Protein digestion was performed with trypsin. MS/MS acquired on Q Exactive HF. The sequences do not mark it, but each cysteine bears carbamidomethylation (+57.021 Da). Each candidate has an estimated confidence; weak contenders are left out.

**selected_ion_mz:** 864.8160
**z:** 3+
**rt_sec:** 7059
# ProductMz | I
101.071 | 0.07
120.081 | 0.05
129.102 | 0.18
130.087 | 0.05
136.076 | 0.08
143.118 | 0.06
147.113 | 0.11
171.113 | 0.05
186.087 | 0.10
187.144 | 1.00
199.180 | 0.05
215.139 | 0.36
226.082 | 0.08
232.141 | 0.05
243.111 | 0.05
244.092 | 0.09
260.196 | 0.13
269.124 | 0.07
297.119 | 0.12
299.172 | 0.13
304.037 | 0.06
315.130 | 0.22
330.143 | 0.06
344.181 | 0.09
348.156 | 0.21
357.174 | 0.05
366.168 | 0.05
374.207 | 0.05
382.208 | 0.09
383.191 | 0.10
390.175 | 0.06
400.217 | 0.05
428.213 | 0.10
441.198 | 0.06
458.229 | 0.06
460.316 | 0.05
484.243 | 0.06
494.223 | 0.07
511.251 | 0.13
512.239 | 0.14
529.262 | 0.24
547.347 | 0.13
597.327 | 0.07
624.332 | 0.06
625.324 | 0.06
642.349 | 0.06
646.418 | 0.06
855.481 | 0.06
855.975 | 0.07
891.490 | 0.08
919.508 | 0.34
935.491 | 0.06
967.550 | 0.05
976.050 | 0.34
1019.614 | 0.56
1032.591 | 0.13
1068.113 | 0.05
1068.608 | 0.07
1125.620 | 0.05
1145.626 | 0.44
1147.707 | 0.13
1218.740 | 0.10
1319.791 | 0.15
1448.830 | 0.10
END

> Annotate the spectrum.
- 147.113: y1
- 260.196: y2
- 187.144: y3 2+
- 460.316: y4
- 547.347: y5
- 646.418: y6
- 1019.614: y9
- 1147.707: y10
- 1218.740: y11
- 1319.791: y12
- 1448.830: y13
- 855.481: y15 2+
- 919.508: y17 2+
- 976.050: y18 2+
- 1032.591: y19 2+
- 1068.113: y20 2+
- 215.139: b2
- 344.181: b3
- 458.229: b4
- 529.262: b5
- 642.349: b6
- 129.102: y1-H2O
- 130.087: y1-NH3
- 441.198: b4-NH3
- 511.251: b5-H2O
- 512.239: b5-NH3
- 624.332: b6-H2O
- 625.324: b6-NH3
- 143.118: internal IG-CO
- 171.113: internal IG
- 186.087: internal NA
- 226.082: internal EN-H2O
- 243.111: internal GAN
- 244.092: internal EN
- 297.119: internal ENA-H2O
- 299.172: internal NAI
- 315.130: internal ENA
- 357.174: internal LEN
- 374.207: internal PYL
- 390.175: internal GANF
- 428.213: internal LENA
- 120.081: imm(F)
- 136.076: imm(Y)
- 855.975: y15 2+ 13C
- 1068.608: y20 2+ 13C

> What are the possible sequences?
TLENAIIGANFETAKPYLVSSLLK
Confidence in the match: 99%